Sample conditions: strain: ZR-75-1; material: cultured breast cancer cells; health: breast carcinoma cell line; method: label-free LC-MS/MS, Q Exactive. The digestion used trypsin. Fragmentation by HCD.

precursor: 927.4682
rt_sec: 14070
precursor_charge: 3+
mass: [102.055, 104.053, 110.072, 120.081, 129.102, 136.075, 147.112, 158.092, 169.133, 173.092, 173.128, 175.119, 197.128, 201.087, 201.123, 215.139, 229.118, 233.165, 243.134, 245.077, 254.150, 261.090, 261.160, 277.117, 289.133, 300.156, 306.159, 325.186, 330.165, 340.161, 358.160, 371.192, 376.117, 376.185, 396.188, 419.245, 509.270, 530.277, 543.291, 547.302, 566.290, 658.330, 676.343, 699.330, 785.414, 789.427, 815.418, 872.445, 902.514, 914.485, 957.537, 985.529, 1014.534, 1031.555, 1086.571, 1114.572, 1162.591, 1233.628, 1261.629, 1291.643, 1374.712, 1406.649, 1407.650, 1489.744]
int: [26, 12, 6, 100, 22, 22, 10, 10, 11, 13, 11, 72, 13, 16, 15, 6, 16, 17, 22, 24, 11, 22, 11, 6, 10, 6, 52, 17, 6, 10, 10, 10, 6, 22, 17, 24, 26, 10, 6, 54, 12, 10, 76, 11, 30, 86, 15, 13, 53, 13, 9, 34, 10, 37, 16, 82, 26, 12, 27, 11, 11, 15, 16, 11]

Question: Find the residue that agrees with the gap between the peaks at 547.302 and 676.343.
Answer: Spacing 129.041 -> glutamate (E), residue mass 129.043.

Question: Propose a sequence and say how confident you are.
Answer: AEVSRIESLEFLDEMELLEQLMR (confident)

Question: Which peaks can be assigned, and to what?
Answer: 102.055 (immonium E) | 104.053 (immonium M) | 120.081 (immonium F) | 158.092 (y1-NH3) | 173.092 (a2) | 173.128 (int SL-CO) | 175.119 (y1) | 201.087 (b2) | 201.123 (int SL) | 215.139 (int IE-CO) | 229.118 (int EV) | 233.165 (int FL-CO) | 243.134 (int IE) | 245.077 (int DE) | 261.090 (int EM) | 261.160 (int FL) | 277.117 (int EF) | 289.133 (y2-NH3) | 300.156 (b3) | 306.159 (y2) | 330.165 (y5-NH3++) | 358.160 (int LDE) | 371.192 (int LEQ) | 376.117 (int DEM) | 376.185 (int FLD) | 419.245 (y3) | 530.277 (y4-NH3) | 543.291 (b5) | 547.302 (y4) | 658.330 (y5-H2O) | 676.343 (y5) | 785.414 (b7) | 789.427 (y6) | 872.445 (b8) | 902.514 (y7) | 957.537 (a9) | 985.529 (b9) | 1014.534 (y8-NH3) | 1031.555 (y8) | 1086.571 (a10) | 1114.572 (b10) | 1162.591 (y9) | 1261.629 (b11) | 1291.643 (y10) | 1374.712 (b12) | 1406.649 (y11) | 1407.650 (y11 13C) | 1489.744 (b13)

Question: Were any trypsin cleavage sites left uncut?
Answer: The count is 1, after R5.

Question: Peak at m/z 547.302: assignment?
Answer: m/z 547.302 = y4; the last 4 residues (QLMR), charge 1+.